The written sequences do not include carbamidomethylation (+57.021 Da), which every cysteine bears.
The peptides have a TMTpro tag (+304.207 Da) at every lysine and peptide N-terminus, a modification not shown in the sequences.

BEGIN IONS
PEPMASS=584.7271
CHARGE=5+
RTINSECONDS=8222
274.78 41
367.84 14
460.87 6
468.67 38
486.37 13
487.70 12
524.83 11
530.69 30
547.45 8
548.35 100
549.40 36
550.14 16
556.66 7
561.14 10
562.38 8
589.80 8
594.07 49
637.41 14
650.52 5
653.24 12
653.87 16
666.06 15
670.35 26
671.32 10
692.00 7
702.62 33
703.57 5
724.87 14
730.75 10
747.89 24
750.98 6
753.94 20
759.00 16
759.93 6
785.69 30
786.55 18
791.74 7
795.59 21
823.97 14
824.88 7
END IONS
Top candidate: FSMPGFKGEGPDVDVSLPK (90%)
Modified residues: only the fixed ones | Molecular formula: C115[13C]21H214N24[15N]6O37S | Calculated mass: 2918.6034 Da | Observed mass: 2918.599 Da | Order not fixed by the main ion series: F1-M3, P4-F6, G8-E9, P11-L17, P18-K19
Marked peaks: 548.35 = y(2) +PK, 274.78 = y(2)++, 637.41 = y(9)++, 666.06 = y(10)++ +G, 759.00 = y(12)++ +GE, 650.52 = y(13)+++ +K, 670.35 = b(3) +FSM, 702.62 = b(7)++, 795.59 = b(9)++ +GE, 823.97 = b(10)++ +G, 730.75 = y(11)++ or b(8)++, 549.40 = y(2) M+1, 671.32 = b(3) M+1

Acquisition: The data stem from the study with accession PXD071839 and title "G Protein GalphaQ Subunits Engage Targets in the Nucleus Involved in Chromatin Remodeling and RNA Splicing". The sample was prepared from Homo sapiens. Sample conditions: strain: HEK293A; material: cells; extract: streptavidin pulldown of biotinylated proteins; multiplexed conditions: Galphaq(Q209L)-TurboID, Galphaq(wild type)-TurboID, TurboID-CaaX control. The proteins were cleaved with trypsin. Tandem mass spectra were obtained on Orbitrap Fusion by means of CID fragmentation. Fragment masses are of low resolution, good to about 0.5 m/z.